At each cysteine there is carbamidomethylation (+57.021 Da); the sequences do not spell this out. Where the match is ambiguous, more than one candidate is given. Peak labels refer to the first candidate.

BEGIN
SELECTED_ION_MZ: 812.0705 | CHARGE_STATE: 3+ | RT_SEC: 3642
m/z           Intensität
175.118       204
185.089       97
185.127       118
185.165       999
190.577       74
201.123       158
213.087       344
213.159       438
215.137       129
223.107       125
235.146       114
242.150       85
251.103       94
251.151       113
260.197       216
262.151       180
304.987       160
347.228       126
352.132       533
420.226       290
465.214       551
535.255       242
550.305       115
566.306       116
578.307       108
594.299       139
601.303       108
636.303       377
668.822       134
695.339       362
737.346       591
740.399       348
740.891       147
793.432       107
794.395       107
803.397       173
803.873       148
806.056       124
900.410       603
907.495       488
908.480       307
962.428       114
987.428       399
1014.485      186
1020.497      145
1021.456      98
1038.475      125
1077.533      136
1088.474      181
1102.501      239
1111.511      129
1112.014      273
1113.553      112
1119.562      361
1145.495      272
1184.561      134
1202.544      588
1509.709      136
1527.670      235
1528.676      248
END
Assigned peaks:
260.20,y2 +LK
420.23,y3 +C
535.26,y4 +D
636.30,y5 +T
737.35,y6 +T
900.41,y7 +Y
987.43,y8 +S
1088.47,y9 +T
1145.50,y10 +G
1202.54,y11 +G
1527.67,y14 +PDI
1111.51,y21++
213.16,b2 +VI
907.50,b9
1119.56,b11 +PD
1509.71,y14-H2O
1102.50,y21-H2O++
185.17,a2
806.06,parent-H2O+++
185.09,PD-CO internal
201.12,IS internal
213.09,PD internal
215.14,LT internal
223.11,SY-CO internal
251.10,SY internal
251.15,HL internal
1112.01,y21++ 13C
1528.68,y14 13C
Peptide call: VISAGQHLTPDIGGTSYTTDCLK (confidence 99%)
PTMs: only the fixed ones
Calculated mass: 2433.1846 Da
Mass error: +2.1 ppm
Explained intensity: 60%
Bond coverage: 13 of 22
Neutral mass: 2433.190 Da

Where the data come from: The protein sample was treated with trypsin for digestion. Setup: Q Exactive HF-X, HCD.